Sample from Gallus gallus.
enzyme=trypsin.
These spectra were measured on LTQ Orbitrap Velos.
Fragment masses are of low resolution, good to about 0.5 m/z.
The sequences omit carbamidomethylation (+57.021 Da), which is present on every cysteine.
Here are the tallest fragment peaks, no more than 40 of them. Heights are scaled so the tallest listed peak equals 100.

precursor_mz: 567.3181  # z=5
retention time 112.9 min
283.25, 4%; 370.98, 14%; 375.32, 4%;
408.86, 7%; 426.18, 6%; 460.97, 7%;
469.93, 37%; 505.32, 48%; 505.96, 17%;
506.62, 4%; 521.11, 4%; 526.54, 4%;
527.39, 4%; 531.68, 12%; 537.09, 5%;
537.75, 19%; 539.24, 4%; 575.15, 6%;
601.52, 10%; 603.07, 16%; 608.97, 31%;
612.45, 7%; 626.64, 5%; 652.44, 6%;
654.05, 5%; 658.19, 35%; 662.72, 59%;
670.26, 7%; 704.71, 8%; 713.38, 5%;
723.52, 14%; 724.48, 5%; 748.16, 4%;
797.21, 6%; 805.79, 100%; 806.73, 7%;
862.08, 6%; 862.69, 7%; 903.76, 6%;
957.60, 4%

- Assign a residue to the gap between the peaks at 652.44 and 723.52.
  Difference 71.08, in line with alanine (A) (residue mass 71.04).

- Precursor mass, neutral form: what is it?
  Multiplying (m/z − 1.00728) by 5 gives a neutral mass of 2831.554 Da.

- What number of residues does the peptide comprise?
  The peptide is 25 residues long.

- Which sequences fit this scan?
  SVNIHLLFKELLSDITASKANYSLR
Reliability: confident, 99%

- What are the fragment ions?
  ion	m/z
y3	375.32
y8^2 or b12^3	469.93
y9^2	505.32
b14-H2O^3 or b14-NH3^3	531.68
b14^3	537.75
b16^3	608.97
y11^2	612.45
y5	652.44
y13^2	713.38
y6	723.52
y6 M+1	724.48
b13^2	748.16
b14^2	805.79
b15^2	862.08

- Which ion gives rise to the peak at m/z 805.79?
  The ion b14^2 gives the peak at m/z 805.79; it corresponds to the first 14 residues (SVNIHLLFKELLSD), charge 2+.

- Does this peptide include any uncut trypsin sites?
  Yes, 2: after K9 and K19.

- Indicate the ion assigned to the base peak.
  Ion: b14^2. m/z: 805.79. Corresponds to the first 14 residues (SVNIHLLFKELLSD), charge 2+.

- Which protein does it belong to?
  Ovalbumin-related protein X (SERPINB14C) (OVALX, A0A8V0YAS0), residues 136 to 160.